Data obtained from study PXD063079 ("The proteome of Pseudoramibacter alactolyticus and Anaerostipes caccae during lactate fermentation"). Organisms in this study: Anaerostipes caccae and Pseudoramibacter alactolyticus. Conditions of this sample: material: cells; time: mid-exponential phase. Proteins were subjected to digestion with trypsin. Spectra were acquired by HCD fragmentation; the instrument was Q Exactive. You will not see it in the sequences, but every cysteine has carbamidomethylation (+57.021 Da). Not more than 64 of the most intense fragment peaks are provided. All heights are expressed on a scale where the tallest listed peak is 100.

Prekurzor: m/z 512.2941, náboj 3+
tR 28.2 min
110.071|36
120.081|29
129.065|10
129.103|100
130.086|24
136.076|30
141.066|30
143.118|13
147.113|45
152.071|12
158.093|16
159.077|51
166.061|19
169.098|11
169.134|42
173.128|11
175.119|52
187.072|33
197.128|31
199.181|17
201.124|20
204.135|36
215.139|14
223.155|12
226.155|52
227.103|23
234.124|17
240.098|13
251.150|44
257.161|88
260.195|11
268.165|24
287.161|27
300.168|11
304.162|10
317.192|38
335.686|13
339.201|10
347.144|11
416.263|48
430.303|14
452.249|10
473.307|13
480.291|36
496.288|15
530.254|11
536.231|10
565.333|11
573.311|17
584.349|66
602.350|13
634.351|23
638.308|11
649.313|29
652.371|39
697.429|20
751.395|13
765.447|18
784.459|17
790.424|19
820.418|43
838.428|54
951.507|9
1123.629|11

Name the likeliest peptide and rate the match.
GEPKPELSLAPVAAR
Probability: 99%

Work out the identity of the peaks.
y1-NH3	158.093
a2	159.077
y1	175.119
b2	187.072
y5(2+)	257.161
int(APV)	268.165
y3-NH3	300.168
y3	317.192
int(APVA)	339.201
y4	416.263
int(EPKP)	452.249
y5-NH3	496.288
int(PKPEL)	565.333
y6	584.349
b6	638.308
y7	697.429
b7	751.395
y8	784.459
b8-H2O	820.418
b8	838.428
b9	951.507
y11	1123.629

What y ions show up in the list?
y1, y3, y4, y5, y6, y7, y8 and y11.

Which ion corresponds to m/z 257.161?
m/z 257.161: y5(2+), the last 5 residues (PVAAR), charge 2+.